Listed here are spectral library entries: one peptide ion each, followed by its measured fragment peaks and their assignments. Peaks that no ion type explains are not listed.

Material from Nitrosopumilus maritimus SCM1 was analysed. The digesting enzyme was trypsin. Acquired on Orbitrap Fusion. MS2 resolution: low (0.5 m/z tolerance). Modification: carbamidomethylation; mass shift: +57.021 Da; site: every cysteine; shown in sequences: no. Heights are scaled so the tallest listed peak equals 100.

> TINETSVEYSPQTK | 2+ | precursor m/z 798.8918
187.19 100 a2
215.10 31 b2
248.15 11 y2
329.19 24 b3
441.27 9 b4-NH3
455.28 14 y4-H2O
458.27 17 b4
473.27 75 y4
542.31 12 b5-NH3 or y5-H2O
560.29 35 y5
723.40 54 y6
724.37 17 y6 13C
789.90 15 parent-H2O^2
852.46 69 y7
853.41 22 y7 13C
951.53 45 y8
952.53 19 y8 13C
1038.58 50 y9
1122.60 9 y10-NH3
1139.63 73 y10
1140.62 41 y10 13C
1268.59 15 y11
1269.72 14 y11 13C
1321.70 9 a12
1382.70 39 y12
1383.67 40 y12 13C
Estimated confidence: firm, 99%

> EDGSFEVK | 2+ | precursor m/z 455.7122
102.09 26 a1
120.11 49 immonium F
129.16 31 y1-H2O
147.15 84 y1
217.12 16 a2
227.10 68 b2-H2O
245.11 7 b2
246.20 100 y2
274.16 11 a3
284.11 6 b3-H2O
371.11 25 b4-H2O
375.26 38 y3
376.23 11 y3 13C
518.24 9 b5-H2O
522.34 94 y4
523.33 31 y4 13C
591.33 6 y5-H2O
609.38 27 y5
610.38 11 y5 13C
648.35 9 y6-H2O
666.38 74 y6
667.34 31 y6 13C
781.39 21 y7
782.41 10 y7 13C
Estimated confidence: firm, 99%

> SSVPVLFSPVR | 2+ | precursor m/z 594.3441
120.08 5 immonium F
147.08 5 a2
175.12 12 b2 or y1
256.15 20 b3-H2O
371.28 8 b4 or y3
457.81 48 y8^2
458.33 54 y4
459.26 7 y4 13C
470.39 3 b5
588.38 3 y5-NH3
605.39 37 y5
606.37 14 y5 13C
718.49 74 y6
719.45 32 y6 13C
817.51 22 y7 or b8
914.60 100 y8
915.57 61 y8 13C
Estimated confidence: firm, 99%

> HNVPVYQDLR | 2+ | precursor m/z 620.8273
136.11 27 immonium Y
175.09 4 y1
235.09 7 b2-NH3
252.13 40 b2
288.22 39 y2
333.19 38 b3-H2O
351.20 29 b3
352.19 3 b3 13C
694.41 6 y5
873.51 4 y7-NH3
890.50 100 y7
953.56 7 b8
954.49 4 b8 13C
989.58 22 y8
990.59 16 y8 13C
1086.55 3 y9-NH3
1103.59 26 y9
1104.62 17 y9 13C
Estimated confidence: firm, 99%

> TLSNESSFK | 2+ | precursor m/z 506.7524
120.18 5 immonium F
129.20 7 y1-H2O
147.17 8 y1
187.20 100 a2
215.20 17 b2
294.23 5 y2
381.28 5 y3
468.28 9 y4
469.26 4 y4 13C
597.34 6 y5
598.38 2 y5 13C
711.39 8 y6
780.43 4 y7-H2O
798.44 80 y7
799.38 41 y7 13C
911.47 3 y8
Estimated confidence: firm, 99%

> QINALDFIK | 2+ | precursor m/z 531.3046
120.10 65 immonium F
129.08 39 y1-H2O
147.16 56 y1
214.13 79 a2
224.21 20 b2-H2O
242.19 19 b2
260.21 21 y2
339.20 63 b3-NH3
356.20 8 b3
407.30 37 y3
409.26 11 b4-H2O
410.28 32 b4-NH3
411.23 10 b4-NH3 13C
635.41 67 y5
636.42 23 y5 13C
637.37 37 b6-H2O
706.46 38 y6
707.48 19 y6 13C
784.45 31 b7-H2O
803.48 21 y7-NH3
820.52 100 y7
821.51 45 y7 13C
933.56 11 y8
Estimated confidence: firm, 99%